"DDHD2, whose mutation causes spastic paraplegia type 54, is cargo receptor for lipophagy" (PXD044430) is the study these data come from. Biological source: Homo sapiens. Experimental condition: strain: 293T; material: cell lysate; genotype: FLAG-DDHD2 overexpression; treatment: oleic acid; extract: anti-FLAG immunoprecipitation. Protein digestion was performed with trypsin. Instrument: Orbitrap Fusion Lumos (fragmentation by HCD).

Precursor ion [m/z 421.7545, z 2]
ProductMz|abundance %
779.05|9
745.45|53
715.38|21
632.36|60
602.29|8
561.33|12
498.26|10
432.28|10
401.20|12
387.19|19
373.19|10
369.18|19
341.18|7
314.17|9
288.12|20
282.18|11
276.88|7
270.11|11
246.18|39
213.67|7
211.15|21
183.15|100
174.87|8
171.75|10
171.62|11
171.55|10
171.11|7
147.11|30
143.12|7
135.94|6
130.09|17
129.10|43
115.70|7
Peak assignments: 129.10 -> y1-H2O; 130.09 -> y1-NH3; 147.11 -> y1; 183.15 -> a2; 211.15 -> b2; 246.18 -> y2; 270.11 -> int. AES-H2O; 282.18 -> b3; 288.12 -> int. AES; 314.17 -> int. LAE; 387.19 -> int. AESV; 432.28 -> y4; 498.26 -> b5; 561.33 -> y5; 632.36 -> y6; 745.45 -> y7
Assignment: PLAESVVK, probability 99%
Share of listed intensity explained: 74%
Backbone bonds with an ion: 7 of 7
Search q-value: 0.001
Source protein: Thymidine kinase, cytosolic (TK1, P04183)
Measured neutral mass: 841.494 Da
Specificity: one end was not made by the enzyme
Residues whose order the peaks leave open: none